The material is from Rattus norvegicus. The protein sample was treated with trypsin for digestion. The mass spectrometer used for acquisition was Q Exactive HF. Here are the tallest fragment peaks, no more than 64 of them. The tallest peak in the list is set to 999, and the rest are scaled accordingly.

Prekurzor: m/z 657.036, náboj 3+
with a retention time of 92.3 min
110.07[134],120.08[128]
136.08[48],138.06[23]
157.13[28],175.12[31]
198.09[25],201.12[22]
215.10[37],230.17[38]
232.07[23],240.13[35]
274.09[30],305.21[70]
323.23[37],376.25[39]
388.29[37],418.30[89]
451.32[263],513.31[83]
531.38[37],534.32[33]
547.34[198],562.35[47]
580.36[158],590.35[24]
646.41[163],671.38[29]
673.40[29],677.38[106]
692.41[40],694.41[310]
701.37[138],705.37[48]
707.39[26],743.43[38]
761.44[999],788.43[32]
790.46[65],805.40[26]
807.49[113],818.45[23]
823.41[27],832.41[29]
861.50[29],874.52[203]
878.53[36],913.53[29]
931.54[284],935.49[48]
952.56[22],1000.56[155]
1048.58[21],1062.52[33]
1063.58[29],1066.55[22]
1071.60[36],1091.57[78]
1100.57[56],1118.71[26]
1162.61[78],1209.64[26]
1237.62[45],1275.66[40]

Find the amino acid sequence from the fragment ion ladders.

Neutral precursor mass: 1968.086 Da, from m/z 657.036 at charge 3+.

y ladder, read from the C-terminal end, beginning with water plus a proton (19.018):
y1 451.32: +432.30 = K(+304.21)
y2 580.36: +129.04 = E
y3 694.41: +114.05 = N
y4 807.49: +113.08 = L/I
y5 878.53: +71.04 = A
Subtract the last y ion from the whole peptide (MH+): 1090.56 = a gap, left open

b ions read from the N-terminal end; the starting point is a proton (1.007):
b1 418.30: +417.29 = L/I with the terminal +304.21
b2 547.34: +129.04 = E
b3 646.41: +99.07 = V
b4 761.44: +115.03 = D
b5 874.52: +113.08 = L/I
b6 931.54: +57.02 = G
b7 1091.57: +160.03 = C(+57.02)
b8 1162.61: +71.04 = A

Match = (+304.21)-LEVDLGC(+57.02)ALNEK(+304.21), mass (calc.) = 1968.085 Da. The steps do not tell L from I, so the letters chosen there are not shown by the ladders.

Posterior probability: 99%
Assigned peaks:
215.10 int(VD)
232.07 int(C(+57.02)A)
305.21 cleaved tag
418.30 b(1)
451.32 y(1)
547.34 b(2)
562.35 y(2)-H2O
580.36 y(2)
646.41 b(3)
677.38 y(3)-NH3
694.41 y(3)
743.43 b(4)-H2O
761.44 b(4)
790.46 y(4)-NH3
807.49 y(4)
861.50 y(5)-NH3
874.52 b(5)
878.53 y(5)
913.53 b(6)-H2O
931.54 b(6)
1063.58 a(7)
1091.57 b(7)
1162.61 b(8)